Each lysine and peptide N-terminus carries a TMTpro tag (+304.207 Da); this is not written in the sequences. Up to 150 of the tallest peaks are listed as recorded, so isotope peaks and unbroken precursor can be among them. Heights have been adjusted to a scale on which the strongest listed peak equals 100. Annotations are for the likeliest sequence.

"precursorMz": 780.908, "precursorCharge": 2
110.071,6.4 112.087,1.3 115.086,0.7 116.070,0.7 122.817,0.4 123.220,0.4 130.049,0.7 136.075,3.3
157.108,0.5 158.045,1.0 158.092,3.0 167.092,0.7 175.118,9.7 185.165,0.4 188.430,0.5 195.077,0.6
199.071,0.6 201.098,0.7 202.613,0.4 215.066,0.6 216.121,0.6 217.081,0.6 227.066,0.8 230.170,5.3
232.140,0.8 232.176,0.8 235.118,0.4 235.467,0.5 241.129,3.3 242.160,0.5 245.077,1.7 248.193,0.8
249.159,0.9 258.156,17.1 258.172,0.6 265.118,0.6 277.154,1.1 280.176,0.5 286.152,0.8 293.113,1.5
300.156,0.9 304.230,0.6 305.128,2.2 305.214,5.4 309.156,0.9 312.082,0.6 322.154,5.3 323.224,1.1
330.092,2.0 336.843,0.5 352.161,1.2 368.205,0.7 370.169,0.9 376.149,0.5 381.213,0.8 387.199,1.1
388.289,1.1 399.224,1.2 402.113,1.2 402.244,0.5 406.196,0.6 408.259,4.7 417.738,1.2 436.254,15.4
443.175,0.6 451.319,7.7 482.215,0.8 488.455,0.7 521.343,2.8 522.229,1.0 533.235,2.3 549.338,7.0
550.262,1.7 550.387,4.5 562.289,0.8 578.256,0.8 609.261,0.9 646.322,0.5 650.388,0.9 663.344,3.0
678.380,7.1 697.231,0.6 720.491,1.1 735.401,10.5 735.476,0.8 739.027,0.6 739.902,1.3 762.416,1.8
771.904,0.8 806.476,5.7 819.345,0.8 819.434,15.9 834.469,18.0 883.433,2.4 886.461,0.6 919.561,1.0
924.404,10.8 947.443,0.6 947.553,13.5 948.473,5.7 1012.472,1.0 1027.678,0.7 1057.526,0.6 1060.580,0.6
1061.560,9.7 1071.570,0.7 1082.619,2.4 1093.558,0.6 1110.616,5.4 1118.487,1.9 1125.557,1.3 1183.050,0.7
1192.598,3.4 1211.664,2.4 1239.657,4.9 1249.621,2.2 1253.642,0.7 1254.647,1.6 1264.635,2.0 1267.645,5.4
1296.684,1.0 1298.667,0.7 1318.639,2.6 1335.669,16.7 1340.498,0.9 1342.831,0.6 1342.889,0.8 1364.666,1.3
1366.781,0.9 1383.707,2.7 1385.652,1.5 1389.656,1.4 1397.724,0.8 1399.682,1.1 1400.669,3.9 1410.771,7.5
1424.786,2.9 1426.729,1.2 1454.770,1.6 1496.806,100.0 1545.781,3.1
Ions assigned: y1 at 175.118; y2 at 322.154; y7 at 883.433; y8 at 1012.472; y9 at 1125.557; b1 at 436.254; b2 at 549.338; b3 at 678.380; b4 at 735.401; b5 at 834.469; b6 at 947.553; b7 at 1110.616; b8 at 1239.657; y1-H2O at 157.108; y1-NH3 at 158.092; y2-CH4SO at 258.156; y2-NH3 at 305.128; y3-CH4SO at 387.199; y4-CH4SO at 550.262; y5-CH4SO at 663.344; y6-CH4SO at 762.416; y7-CH4SO at 819.434; y8-CH4SO at 948.473; y9-CH4SO at 1061.560; a1 at 408.259; a2 at 521.343; a3 at 650.388; a5 at 806.476; a6 at 919.561; a7 at 1082.619; a8 at 1211.664; prec-H2O 2+ at 771.904; internal IEG at 300.156; internal IEGV at 399.224; internal LYE at 406.196; imm R-NH3 at 112.087; imm Y at 136.075; whole tag at 305.214
Sequences that fit:
- MIEGVLYEM[Oxidation]R (0.99)
PTMs: oxidation on M9 | Formula: C62[13C]7H114N14[15N]2O20S2 | Calculated mass: 1559.8012 Da | Bonds covered: 9 of 9 | Source protein: Myosin-binding protein C, fast-type (Mybpc2, Q5XKE0) | Precursor neutral mass: 1559.801 Da

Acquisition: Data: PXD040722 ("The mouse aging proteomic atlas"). Material from Mus musculus was analysed. Proteins were digested with trypsin. What were the spectra measured on? Orbitrap Fusion Lumos.